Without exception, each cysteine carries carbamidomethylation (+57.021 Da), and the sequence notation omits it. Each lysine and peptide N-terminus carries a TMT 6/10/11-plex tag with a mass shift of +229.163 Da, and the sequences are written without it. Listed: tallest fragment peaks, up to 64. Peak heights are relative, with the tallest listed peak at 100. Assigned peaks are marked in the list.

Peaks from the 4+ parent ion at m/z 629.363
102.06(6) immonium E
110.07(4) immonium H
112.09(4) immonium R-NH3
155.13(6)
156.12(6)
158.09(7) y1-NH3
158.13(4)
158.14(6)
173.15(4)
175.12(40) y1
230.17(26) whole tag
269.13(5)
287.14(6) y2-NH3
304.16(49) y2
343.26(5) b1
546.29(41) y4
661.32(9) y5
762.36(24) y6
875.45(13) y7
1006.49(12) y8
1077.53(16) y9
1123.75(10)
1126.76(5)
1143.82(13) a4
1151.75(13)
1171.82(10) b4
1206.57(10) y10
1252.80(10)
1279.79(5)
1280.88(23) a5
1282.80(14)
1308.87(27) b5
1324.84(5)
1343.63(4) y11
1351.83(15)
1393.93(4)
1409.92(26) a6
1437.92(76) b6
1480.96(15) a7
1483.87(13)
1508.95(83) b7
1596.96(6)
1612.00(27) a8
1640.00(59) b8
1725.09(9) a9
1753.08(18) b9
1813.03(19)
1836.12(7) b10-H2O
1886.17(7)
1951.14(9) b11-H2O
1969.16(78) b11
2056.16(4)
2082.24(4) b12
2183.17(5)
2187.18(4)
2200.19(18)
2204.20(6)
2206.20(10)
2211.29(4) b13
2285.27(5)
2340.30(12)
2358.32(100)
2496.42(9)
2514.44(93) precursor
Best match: LKNKHEAMITDLEER [very strong]
Mods: only the fixed ones; Share of listed intensity explained: 72%; Protein's organism: Homo sapiens; Measured neutral mass: 2513.423 Da

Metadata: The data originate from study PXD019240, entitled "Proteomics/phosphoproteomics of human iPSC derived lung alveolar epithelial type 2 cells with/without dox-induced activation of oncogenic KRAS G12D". The sample under study is from Homo sapiens. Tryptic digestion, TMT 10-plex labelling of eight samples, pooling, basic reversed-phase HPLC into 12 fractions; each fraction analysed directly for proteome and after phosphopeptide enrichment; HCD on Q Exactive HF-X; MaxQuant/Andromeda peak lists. Sample conditions: strain: iPSC line with NKX2-1 GFP and SFTPC tdTomato reporters; material: iPSC-derived alveolar epithelial type 2 cells; genotype: doxycycline-inducible KRAS G12D in AAVS1; extract: whole proteome; tmt mix: doxycycline vs vehicle. Enzyme used for proteolysis: trypsin. The peptides were measured on Q Exactive HF-X. Charge deconvolution was applied to those fragments whose charge was readable.